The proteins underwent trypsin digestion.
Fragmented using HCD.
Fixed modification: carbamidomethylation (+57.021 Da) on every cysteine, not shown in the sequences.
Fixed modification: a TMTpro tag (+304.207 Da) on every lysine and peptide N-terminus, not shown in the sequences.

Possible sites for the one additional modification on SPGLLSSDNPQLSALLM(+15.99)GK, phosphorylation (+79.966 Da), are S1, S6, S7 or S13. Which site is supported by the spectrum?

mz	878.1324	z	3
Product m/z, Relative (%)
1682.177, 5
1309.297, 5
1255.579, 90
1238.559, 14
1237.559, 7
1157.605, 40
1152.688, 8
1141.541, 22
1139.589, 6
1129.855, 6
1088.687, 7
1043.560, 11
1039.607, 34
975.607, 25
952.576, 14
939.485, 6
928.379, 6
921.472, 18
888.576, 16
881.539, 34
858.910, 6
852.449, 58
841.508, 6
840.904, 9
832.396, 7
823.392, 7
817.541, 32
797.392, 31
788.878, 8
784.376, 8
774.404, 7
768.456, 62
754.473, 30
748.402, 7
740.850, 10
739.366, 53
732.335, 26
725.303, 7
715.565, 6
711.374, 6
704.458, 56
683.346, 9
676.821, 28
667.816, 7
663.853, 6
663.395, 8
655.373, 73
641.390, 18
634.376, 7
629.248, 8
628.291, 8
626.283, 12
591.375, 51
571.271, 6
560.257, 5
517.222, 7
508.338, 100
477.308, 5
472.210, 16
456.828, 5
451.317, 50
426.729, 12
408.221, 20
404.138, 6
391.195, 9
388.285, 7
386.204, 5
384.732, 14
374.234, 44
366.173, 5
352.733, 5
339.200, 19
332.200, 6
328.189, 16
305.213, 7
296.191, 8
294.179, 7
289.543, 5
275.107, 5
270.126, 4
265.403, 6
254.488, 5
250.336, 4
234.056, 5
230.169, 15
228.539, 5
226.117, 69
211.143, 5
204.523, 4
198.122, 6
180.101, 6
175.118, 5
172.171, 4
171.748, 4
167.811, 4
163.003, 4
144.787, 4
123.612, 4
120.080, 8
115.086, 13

site: S1 | peptide: S(+79.97)PGLLSSDNPQLSALLM(+15.99)GK. Take b1 at 472.210, b4 at 739.366 and b5 at 852.449: this evidence fits S1 and not S6. The modification must be on S1, not on S7, to fit b1 at 472.210, b4 at 739.366 and b5 at 852.449. It is S1, and not S13, that fits b4 at 739.366, b5 at 852.449 and b9 at 1255.579.

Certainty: near certain, 99%
Matched peaks: internal-PQ-CO = 198.12; internal-PQ = 226.12; y3-CH4SO++ = 296.19; tag ion = 305.21; y3++ = 328.19; internal-PQL = 339.20; y4-CH4SO++ = 352.73; y4++ = 384.73; internal-SSDN = 404.14; y1 = 451.32; b1 = 472.21; y2 = 508.34; y3-CH4SO = 591.38; b3 = 626.28; b4-H3PO4 = 641.39; y3 = 655.37; y4-CH4SO = 704.46; a4 = 711.37; b4 = 739.37; b5-H3PO4 = 754.47; y4 = 768.46; y5-CH4SO = 817.54; b6-H3PO4 = 841.51; b5 = 852.45; y5 = 881.54; y6-CH4SO = 888.58; b6-H2O = 921.47; b6 = 939.49; y6 = 952.58; y7-CH4SO = 975.61; y7 = 1039.61; b8-H3PO4 = 1043.56; y8-CH4SO = 1088.69; b8 = 1141.54; y8 = 1152.69; b9-H3PO4 = 1157.61; b9-H2O = 1237.56; b9-NH3 = 1238.56; b9 = 1255.58